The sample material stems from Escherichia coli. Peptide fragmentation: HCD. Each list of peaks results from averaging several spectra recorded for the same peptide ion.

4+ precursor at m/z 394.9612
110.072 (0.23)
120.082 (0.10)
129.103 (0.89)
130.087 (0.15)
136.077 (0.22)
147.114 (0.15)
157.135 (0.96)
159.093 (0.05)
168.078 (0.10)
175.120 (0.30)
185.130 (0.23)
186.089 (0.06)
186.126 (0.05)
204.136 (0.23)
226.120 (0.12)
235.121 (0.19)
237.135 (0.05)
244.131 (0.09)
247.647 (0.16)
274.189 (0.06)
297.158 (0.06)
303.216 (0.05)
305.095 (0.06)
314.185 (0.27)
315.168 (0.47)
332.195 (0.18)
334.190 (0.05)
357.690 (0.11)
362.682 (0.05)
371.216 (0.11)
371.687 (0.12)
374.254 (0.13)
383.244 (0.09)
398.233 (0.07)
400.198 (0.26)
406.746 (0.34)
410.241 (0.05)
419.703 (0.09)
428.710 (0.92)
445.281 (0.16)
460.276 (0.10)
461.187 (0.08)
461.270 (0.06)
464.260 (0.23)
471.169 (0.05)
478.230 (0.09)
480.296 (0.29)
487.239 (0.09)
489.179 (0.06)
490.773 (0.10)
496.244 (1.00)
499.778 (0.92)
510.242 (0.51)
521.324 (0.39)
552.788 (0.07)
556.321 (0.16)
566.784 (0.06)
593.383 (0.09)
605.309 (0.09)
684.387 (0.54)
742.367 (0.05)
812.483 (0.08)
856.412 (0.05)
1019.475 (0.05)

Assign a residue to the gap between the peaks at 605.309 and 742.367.
Peak-to-peak difference 137.058; matches histidine (H), residue mass 137.059.

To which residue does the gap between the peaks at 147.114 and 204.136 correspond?
A gap of 57.022 fits glycine (G), residue mass 57.021.

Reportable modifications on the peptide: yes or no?
No reportable modification.

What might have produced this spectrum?
* ERFATHGGYLLQGK [0.99]

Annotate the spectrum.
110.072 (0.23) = imm(H)
120.082 (0.10) = imm(F)
129.103 (0.89) = y1-H2O
130.087 (0.15) = y1-NH3
136.077 (0.22) = imm(Y)
147.114 (0.15) = y1
157.135 (0.96) = none
159.093 (0.05) = none
168.078 (0.10) = none
175.120 (0.30) = none
185.130 (0.23) = none
186.089 (0.06) = none
186.126 (0.05) = y2-H2O
204.136 (0.23) = y2
226.120 (0.12) = none
235.121 (0.19) = none
237.135 (0.05) = none
244.131 (0.09) = none
247.647 (0.16) = none
274.189 (0.06) = none
297.158 (0.06) = none
303.216 (0.05) = none
305.095 (0.06) = none
314.185 (0.27) = y3-H2O
315.168 (0.47) = y3-NH3
332.195 (0.18) = y3
334.190 (0.05) = none
357.690 (0.11) = none
362.682 (0.05) = b6-H2O^2
371.216 (0.11) = none
371.687 (0.12) = b6^2
374.254 (0.13) = none
383.244 (0.09) = none
398.233 (0.07) = none
400.198 (0.26) = b7^2
406.746 (0.34) = none
410.241 (0.05) = none
419.703 (0.09) = b8-H2O^2
428.710 (0.92) = b8^2
445.281 (0.16) = y4
460.276 (0.10) = none
461.187 (0.08) = none
461.270 (0.06) = none
464.260 (0.23) = none
471.169 (0.05) = none
478.230 (0.09) = none
480.296 (0.29) = none
487.239 (0.09) = none
489.179 (0.06) = none
490.773 (0.10) = none
496.244 (1.00) = none
499.778 (0.92) = none
510.242 (0.51) = b9^2
521.324 (0.39) = none
552.788 (0.07) = none
556.321 (0.16) = none
566.784 (0.06) = b10^2
593.383 (0.09) = none
605.309 (0.09) = b5
684.387 (0.54) = none
742.367 (0.05) = b6
812.483 (0.08) = none
856.412 (0.05) = b8
1019.475 (0.05) = b9

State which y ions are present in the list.
y1, y2, y3 and y4.